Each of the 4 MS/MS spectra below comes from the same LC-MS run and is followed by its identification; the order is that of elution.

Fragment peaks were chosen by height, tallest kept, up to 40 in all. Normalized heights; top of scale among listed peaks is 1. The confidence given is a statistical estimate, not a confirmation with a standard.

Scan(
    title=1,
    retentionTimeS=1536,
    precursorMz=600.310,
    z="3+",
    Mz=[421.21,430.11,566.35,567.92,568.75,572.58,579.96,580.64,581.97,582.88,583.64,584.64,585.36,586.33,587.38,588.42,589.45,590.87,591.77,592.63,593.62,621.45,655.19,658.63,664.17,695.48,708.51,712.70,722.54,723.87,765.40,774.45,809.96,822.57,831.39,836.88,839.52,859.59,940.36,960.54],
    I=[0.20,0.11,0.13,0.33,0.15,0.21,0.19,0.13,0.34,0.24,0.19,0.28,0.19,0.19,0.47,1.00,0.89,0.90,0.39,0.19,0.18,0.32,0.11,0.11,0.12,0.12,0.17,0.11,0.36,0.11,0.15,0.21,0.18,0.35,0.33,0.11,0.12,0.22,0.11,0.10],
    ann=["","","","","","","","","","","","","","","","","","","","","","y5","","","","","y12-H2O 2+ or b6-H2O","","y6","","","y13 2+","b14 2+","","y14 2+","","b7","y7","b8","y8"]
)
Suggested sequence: HNNC[Carbamidomethyl]VTLTHTNQVVR[Label:13C(6)] (99%)
Share of listed intensity explained: 21%
Backbone bonds with an ion: 7 of 14

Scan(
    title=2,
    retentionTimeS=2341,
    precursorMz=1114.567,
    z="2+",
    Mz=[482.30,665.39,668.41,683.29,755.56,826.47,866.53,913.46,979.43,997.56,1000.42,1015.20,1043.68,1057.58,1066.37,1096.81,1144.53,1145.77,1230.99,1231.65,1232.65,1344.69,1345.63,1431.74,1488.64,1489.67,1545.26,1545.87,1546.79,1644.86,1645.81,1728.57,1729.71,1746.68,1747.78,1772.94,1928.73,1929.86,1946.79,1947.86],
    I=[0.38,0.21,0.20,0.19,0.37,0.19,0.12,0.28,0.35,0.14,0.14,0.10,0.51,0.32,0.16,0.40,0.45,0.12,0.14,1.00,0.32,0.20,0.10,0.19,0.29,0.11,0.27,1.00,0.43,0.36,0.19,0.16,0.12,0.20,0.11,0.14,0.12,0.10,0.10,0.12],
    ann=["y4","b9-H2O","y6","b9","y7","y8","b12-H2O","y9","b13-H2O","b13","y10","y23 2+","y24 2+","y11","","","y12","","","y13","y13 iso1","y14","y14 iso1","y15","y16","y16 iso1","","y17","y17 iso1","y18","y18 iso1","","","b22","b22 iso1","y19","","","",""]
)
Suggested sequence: AAGGAGAQVGGSISSGSSASSVTVTR[Label:13C(6)] (99%)
Share of listed intensity explained: 82%
Backbone bonds with an ion: 17 of 25

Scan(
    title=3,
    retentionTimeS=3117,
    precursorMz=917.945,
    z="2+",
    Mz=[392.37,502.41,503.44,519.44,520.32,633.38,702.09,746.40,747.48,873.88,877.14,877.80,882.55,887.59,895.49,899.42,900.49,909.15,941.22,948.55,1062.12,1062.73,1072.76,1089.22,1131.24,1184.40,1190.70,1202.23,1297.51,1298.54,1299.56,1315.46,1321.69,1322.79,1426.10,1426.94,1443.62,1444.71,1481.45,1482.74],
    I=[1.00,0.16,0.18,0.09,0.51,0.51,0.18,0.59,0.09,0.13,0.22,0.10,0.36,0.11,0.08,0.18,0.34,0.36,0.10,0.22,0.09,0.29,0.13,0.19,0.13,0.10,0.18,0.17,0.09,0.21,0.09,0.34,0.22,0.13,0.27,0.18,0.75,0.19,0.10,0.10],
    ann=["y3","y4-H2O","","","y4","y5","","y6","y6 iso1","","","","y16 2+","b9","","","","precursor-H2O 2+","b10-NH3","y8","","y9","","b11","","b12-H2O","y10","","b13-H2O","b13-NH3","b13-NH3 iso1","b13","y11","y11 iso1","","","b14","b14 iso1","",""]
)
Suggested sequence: APGGAC[Carbamidomethyl]MQNAMLLQPNR[Label:13C(6)] (99%)
Share of listed intensity explained: 72%
Backbone bonds with an ion: 9 of 16

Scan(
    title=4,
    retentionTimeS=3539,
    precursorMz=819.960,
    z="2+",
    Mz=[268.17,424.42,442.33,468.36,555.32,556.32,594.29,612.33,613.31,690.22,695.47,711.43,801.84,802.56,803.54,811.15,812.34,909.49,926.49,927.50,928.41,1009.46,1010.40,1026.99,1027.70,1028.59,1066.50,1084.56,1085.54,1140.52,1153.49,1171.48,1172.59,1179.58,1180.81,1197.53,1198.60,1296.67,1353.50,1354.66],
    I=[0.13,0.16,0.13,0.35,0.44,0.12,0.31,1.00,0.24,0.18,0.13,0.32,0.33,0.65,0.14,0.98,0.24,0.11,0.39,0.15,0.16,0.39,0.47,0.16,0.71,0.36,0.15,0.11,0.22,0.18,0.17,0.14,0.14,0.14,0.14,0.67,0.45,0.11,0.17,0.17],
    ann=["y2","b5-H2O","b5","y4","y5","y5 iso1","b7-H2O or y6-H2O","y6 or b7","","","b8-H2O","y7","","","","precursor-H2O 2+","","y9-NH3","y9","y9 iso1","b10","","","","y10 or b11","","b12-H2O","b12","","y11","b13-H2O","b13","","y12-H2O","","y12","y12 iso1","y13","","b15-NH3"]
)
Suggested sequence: GALTVGITNTVGSSISR[Label:13C(6)] (99%)
Share of listed intensity explained: 67%
Backbone bonds with an ion: 8 of 16

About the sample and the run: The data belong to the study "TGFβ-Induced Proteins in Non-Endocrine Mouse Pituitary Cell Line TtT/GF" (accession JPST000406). The sample material stems from Mus musculus. The study asks which proteins are induced by TGFβ in the mouse pituitary cell line TtT/GF, which has folliculostellate and pericyte-like properties. SILAC was used: vehicle-treated cells in light medium were mixed with heavy-labelled cells treated with TGFβ or with the TGFβ receptor I inhibitor SB431542, in three experiments, with fractionated samples measured twice. Sample details: strain: TtT/GF; material: cultured cells; silac mix: vehicle (light) and TGFβ (heavy); fraction: fraction 24. Cleavage enzyme: trypsin. The mass spectrometer was LTQ Orbitrap. Fragments were measured at unit resolution, so match them within 0.5 m/z.